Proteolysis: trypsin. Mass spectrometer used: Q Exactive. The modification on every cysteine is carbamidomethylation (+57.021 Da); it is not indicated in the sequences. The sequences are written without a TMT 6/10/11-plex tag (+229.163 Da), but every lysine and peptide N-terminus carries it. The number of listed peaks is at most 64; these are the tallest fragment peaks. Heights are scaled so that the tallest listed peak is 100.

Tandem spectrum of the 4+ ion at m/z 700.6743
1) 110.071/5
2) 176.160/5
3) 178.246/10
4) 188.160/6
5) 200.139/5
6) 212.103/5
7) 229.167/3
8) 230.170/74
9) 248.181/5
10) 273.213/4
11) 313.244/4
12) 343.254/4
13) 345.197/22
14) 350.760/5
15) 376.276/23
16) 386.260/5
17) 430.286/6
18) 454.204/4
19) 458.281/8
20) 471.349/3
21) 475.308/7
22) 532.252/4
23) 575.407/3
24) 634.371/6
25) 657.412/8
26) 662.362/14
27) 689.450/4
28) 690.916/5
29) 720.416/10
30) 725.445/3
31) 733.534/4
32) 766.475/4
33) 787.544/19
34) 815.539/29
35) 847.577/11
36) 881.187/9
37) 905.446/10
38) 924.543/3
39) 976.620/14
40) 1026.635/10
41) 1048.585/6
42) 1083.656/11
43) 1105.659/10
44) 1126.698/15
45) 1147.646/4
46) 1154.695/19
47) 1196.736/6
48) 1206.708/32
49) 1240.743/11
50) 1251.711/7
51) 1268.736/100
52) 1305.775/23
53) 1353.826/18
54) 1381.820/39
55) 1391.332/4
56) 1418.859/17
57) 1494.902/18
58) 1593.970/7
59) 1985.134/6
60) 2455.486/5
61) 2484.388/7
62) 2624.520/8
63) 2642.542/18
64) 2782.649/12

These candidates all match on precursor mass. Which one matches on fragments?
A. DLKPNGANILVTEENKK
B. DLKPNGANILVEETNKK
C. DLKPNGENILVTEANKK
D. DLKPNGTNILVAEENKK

A.

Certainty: high, 99%
Fragment annotation:
376.276,y1+
733.534,y2+
847.577,y3+
976.620,y4+
1105.659,y5+
1206.708,y6+
1305.775,y7+
1418.859,y8+
766.475,y9++
1985.134,y14+
2455.486,y16+
345.197,b1+
458.281,b2+
815.539,b3+
1026.635,b5+
1083.656,b6+
1154.695,b7+
1268.736,b8+
1381.820,b9+
1494.902,b10+
1593.970,b11+
1251.711,b8-NH3+
430.286,a2+
787.544,a3+
1126.698,a7+
1240.743,a8+
1353.826,a9+
212.103,internal-PN
454.204,internal-PNGAN
471.349,internal-LK
230.170,intact tag